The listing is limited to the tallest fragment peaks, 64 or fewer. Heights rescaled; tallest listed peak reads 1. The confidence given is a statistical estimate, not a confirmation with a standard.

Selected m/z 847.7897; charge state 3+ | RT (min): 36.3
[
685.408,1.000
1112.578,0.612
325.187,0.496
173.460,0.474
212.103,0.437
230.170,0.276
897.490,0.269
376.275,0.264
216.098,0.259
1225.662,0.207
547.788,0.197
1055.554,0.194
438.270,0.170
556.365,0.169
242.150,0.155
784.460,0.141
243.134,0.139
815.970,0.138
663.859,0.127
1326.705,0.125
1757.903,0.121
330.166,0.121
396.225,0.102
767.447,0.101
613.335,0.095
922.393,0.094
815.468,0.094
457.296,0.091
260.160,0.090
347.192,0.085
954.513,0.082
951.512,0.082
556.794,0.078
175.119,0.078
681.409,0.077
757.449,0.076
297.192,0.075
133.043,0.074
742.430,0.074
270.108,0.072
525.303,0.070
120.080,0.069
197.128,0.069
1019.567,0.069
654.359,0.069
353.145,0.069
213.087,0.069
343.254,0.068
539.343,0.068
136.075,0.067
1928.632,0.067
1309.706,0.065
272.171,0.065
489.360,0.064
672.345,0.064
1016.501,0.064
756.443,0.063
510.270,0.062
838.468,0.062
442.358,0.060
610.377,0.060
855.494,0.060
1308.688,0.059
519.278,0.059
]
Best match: (+229.16)-LNVEPDGTGLTC(+57.02)SLAPNIISQL, 99%
PTMs: a TMT 6/10/11-plex tag on the N-terminus and carbamidomethylation on C12; Molecular formula: C107[13C]4H186N27[15N]O37S; Intensity explained: 65%; Backbone bonds with an ion: 14 of 21; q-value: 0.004; Protein: Peroxiredoxin-5, mitochondrial (PRDX5, P30044); Position in protein: 193-214; Measured neutral mass: 2540.347 Da; Cleavage: one end was not made by the enzyme; Residues the ladder does not order: P5-D6, C12-L14, P16-I19, Q21-L22
Labelled peaks:
133.043 → imm(C(cam))
212.103 → internal PN
213.087 → internal PD
216.098 → internal SQ
230.170 → intact tag
242.150 → y2-H2O
243.134 → y2-NH3
260.160 → y2
270.108 → internal PDG
325.187 → internal PNI
330.166 → y3-NH3
343.254 → b1
347.192 → y3
396.225 → internal LAPN
438.270 → internal PNII
457.296 → b2
525.303 → internal PNIIS
539.343 → b3-NH3
556.365 → b3
685.408 → b4
784.460 → y7
838.468 → y8-NH3
855.494 → y8
897.490 → b6
954.513 → b7
1055.554 → b8
1112.578 → b9
1225.662 → b10
1308.688 → b11-H2O
1326.705 → b11
1757.903 → b15

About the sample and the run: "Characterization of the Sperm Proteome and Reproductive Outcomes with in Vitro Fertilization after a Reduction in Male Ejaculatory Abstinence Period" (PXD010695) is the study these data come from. Organism(s): Homo sapiens. Sample details: material: sperm from semen; clinical group: normal. For digestion, trypsin was used. The mass spectrometer used was Orbitrap Fusion, with HCD as the fragmentation method.